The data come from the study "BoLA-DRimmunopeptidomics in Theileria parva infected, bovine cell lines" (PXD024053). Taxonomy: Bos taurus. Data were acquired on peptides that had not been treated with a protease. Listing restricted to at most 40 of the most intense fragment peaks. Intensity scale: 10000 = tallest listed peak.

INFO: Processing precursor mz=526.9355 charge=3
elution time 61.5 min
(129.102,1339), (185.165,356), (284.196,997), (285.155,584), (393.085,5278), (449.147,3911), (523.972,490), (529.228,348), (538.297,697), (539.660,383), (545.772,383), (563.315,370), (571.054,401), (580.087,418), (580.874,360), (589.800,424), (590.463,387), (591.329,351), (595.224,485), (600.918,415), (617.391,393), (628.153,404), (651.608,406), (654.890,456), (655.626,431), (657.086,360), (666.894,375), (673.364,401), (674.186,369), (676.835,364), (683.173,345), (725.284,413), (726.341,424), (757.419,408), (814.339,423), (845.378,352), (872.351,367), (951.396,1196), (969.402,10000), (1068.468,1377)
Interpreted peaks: y6 725.284, y7 +F 872.351, y8 +P 969.402, y9 +V 1068.468, b4 285.155, y8-H2O 951.396, int. IGI 284.196
Candidate sequences:
* GGIGILVPFTSHEDH 90%
Molecular formula: C71H107N19O22
Calculated mass: 1577.7838 Da
Precursor mass error: +0.5 ppm
Matched intensity: 40%
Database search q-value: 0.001
From protein: Splicing factor 3B subunit 3 (SF3B3, A0JN52)
Protein positions: 1124-1138
Taxon: Bos taurus
Precursor neutral mass: 1577.785 Da
Residues whose order the peaks leave open: G1-G4, T10-H15